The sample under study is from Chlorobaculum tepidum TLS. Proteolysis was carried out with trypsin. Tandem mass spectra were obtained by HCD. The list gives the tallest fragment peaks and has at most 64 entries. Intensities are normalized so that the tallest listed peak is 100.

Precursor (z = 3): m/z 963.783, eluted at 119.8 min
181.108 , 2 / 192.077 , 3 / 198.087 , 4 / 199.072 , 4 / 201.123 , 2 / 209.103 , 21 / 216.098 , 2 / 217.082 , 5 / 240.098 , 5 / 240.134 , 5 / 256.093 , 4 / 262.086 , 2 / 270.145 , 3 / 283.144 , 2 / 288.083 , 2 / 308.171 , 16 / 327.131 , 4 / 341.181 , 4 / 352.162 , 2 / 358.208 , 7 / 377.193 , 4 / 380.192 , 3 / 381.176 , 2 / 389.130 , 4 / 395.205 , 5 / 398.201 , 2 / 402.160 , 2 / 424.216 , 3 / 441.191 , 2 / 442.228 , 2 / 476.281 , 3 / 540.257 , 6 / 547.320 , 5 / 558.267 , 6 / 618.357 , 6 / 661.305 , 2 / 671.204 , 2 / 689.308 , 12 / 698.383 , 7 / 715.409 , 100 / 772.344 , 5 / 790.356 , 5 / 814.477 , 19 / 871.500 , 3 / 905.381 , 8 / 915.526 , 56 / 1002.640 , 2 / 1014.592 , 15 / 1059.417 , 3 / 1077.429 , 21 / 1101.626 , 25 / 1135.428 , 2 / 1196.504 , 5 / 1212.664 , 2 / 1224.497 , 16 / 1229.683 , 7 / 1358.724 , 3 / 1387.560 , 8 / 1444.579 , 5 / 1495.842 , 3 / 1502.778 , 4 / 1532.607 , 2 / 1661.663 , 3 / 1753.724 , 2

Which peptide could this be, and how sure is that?
AHVSYMTDGDFYGSEQSVTVPAATTVR (high, 99%)

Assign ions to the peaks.
715.409 is y7+, 915.526 is y9+, 1101.626 is y11+, 1077.429 is b10+, 209.103 is b2+, 814.477 is y8+, 308.171 is b3+, 1224.497 is b11+, 1014.592 is y10+, 689.308 is b6+, 1387.560 is b12+, 905.381 is b8+, 1229.683 is y12+, 358.208 is y7++, 698.383 is y7-NH3+, 540.257 is b5-H2O+, 558.267 is b5+, 618.357 is y6+, 240.134 is internal-PAA, 547.320 is y5+, 772.344 is b7-H2O+, 395.205 is b4+, 1196.504 is a11+, 790.356 is b7+, 217.082 is internal-TD, 1444.579 is b13+, 389.130 is internal-TDGD, 198.087 is internal-QS-H2O, 1502.778 is y15+, 341.181 is internal-PAAT, 199.072 is internal-TD-H2O, 377.193 is b4-H2O+, 1059.417 is b10-H2O+, 1358.724 is y13+, 476.281 is y4+, 1212.664 is y12-NH3+, 288.083 is internal-DGD, 442.228 is internal-PAATT, 181.108 is a2+, 216.098 is internal-QS, 201.123 is internal-VT, 402.160 is internal-GSEQ

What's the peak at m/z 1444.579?
m/z 1444.579 corresponds to b13+, i.e. the first 13 residues (AHVSYMTDGDFYG), charge 1+.

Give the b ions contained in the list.
b2, b3, b4, b5, b6, b7, b8, b10, b11, b12 and b13.

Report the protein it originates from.
Isocitrate dehydrogenase [NADP] (icd, Q8KFH5), residues 172 to 198.

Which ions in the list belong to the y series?
y4, y5, y6, y7, y8, y9, y10, y11, y12, y13 and y15.